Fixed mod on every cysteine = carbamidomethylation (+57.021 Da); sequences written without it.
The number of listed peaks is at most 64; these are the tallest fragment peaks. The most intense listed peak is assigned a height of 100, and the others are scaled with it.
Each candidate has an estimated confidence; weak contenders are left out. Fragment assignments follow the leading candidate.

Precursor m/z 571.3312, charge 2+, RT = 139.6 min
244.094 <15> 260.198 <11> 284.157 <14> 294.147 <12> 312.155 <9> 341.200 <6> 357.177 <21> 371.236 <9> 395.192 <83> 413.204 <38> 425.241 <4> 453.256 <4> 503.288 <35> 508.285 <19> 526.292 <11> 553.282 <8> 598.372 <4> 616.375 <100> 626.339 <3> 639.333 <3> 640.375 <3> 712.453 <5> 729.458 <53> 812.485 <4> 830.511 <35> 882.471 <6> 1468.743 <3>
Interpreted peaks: y2 (260.198), y4 (503.288), y5 (616.375), y6 (729.458), y7 (830.511), b3 (312.155), b4 (413.204), b5 (526.292), b8 (882.471), y3-H2O (371.236), y5-H2O (598.372), y7-H2O (812.485), b3-H2O (294.147), b4-H2O (395.192), b5-H2O (508.285), a3 (284.157), internal-NE (244.094)
Top candidate: [-17.0265]-QTVTLLNELK
Confidence in the match: 99%
Explained intensity: 89% | Bond coverage: 5 of 9 | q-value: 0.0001 | Observed mass: 1140.648 Da

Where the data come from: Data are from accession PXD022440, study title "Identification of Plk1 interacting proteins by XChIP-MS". Sample species: Xenopus laevis. The study asks which chromatin-bound and nuclear proteins interact with Polo-like kinase 1 during unperturbed DNA replication in Xenopus egg extracts. Sperm nuclei replicated in extract for 15 or 60 minutes were cross-linked, their chromatin was sheared, and it was immunoprecipitated with anti-Plk1 or pre-immune control serum before shotgun proteomics. Sample details: material: chromatin immunoprecipitate from sperm nuclei replicated in egg extract; extract: formaldehyde cross-linked chromatin immunoprecipitation, in-gel tryptic digest. Enzyme: trypsin. Mass spectrometer: TripleTOF 4600.